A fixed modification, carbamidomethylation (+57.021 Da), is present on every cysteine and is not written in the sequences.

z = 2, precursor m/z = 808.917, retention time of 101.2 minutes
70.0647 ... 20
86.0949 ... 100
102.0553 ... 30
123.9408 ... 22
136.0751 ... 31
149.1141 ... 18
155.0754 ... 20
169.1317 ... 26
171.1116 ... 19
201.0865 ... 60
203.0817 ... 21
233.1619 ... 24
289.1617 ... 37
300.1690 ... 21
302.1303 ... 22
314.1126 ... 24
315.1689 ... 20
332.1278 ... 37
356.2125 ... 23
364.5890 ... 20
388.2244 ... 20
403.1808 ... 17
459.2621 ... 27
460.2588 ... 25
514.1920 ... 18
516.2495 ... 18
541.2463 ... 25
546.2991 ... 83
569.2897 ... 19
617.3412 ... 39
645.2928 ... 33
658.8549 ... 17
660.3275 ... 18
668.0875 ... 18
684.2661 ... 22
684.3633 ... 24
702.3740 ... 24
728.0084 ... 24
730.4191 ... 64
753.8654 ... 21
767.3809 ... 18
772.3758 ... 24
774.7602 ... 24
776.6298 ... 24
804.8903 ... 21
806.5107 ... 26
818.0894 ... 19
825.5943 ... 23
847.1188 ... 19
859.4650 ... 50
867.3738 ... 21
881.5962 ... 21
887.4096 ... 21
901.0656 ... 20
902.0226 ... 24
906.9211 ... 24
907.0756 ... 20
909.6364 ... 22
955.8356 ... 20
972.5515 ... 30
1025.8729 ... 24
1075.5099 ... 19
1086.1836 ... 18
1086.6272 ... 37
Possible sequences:
- EAMAELLELASAVNR 99%
Formula: C68H117N19O24S; Theoretical neutral mass: 1615.8240 Da; Protein: Cysteine--tRNA ligase (cysS, I3R3P0); Location: 387-401; Residues whose order the peaks leave open: E1-A2, A4-L6, N14-R15
Peak identities: imm. L/I 86.0949, a1 102.0553, b2 201.0865, y2 289.1617, b3-H2O 314.1126, b3 332.1278, y3 388.2244, y4 459.2621, b5-H2O 514.1920, y5 546.2991, y6 617.3412, b6 645.2928, y7 730.4191, y8 859.4650, b8 887.4096, y9 972.5515

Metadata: The sample is from Haloferax mediterranei ATCC 33500. Conditions of this sample: strain: R-4 (ATCC 33500); material: membrane fraction (detergent micelles); genotype: wild type; treatment: anaerobic with 50 mM nitrate (denitrifying); time: 6 days anaerobic incubation; medium: 20% salt water with 0.5% yeast extract; extract: Triton X-100 solubilised membrane proteins; method: reversed-phase peptide LC, positive ESI QTOF, Auto MS/MS. Digestion of the proteins employed trypsin. Fragmented by CID.